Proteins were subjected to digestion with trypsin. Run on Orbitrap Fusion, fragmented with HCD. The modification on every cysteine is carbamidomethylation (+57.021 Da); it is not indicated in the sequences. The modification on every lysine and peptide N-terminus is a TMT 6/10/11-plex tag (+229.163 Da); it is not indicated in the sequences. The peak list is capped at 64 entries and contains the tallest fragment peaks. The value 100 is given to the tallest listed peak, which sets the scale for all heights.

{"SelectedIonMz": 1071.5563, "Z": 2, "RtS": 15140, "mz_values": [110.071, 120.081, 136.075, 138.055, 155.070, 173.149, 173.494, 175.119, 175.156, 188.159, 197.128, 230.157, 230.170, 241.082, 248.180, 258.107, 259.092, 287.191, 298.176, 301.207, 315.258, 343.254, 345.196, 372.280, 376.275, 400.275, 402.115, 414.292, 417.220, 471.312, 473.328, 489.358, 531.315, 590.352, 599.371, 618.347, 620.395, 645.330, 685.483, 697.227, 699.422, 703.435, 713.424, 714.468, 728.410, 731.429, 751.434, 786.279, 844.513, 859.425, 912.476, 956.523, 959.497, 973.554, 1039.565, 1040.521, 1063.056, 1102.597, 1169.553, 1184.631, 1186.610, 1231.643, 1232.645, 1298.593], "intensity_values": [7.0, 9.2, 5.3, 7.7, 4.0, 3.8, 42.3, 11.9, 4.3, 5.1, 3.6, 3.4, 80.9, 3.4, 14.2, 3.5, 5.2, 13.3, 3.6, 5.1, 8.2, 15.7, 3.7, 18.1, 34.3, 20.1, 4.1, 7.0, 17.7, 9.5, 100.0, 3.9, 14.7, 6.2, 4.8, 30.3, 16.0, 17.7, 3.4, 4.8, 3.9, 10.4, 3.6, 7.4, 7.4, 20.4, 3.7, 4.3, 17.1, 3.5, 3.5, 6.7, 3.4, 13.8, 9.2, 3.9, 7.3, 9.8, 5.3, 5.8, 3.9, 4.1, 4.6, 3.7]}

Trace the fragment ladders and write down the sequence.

The precursor ion (m/z 1071.5563, charge 2+) has a neutral mass of 2141.098 Da.

y series, read from the C-terminus, starting from water plus a proton (19.018):
y1 376.275: +357.257 = K(+229.16)
y2 473.328: +97.053 = P
y3 620.395: +147.067 = F
y4 751.434: +131.039 = M
y? 1169.553: +418.119 = unidentified residues
y? 1298.593: +129.040 = E
Going from the last y ion to the whole peptide (MH+): 843.51 = unidentified residues

b ions: N-terminus first, starting mass one proton (1.007):
b1 287.191: +286.184 = G with the terminal +229.16
b2 400.275: +113.084 = L/I
b3 531.315: +131.040 = M
b4 618.347: +87.032 = S
b5 731.429: +113.082 = L/I
b6 844.513: +113.084 = L/I
b7 973.554: +129.041 = E
b8 1102.597: +129.043 = E
b9 1231.643: +129.046 = E

Between the cleavages of b 1231.643 and y 751.434, by the precursor mass: 160.04 = C(+57.02)

GIMSILEEECMFPK, calculated mass 2141.098 Da, is the peptide that was matched. Caveat: nothing in these steps tells L from I.

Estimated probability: 0.99
Assigned peaks: 120.081 = Imm-F, 230.170 = tag ion, 241.082 = int(EE-H2O), 259.092 = int(EE), 287.191 = b1, 372.280 = a2, 376.275 = y1, 400.275 = b2, 473.328 = y2, 531.315 = b3, 590.352 = a4, 618.347 = b4, 620.395 = y3, 703.435 = a5, 713.424 = b5-H2O, 731.429 = b5, 751.434 = y4, 844.513 = b6, 973.554 = b7, 1102.597 = b8, 1169.553 = y7, 1231.643 = b9, 1232.645 = b9+i, 1298.593 = y8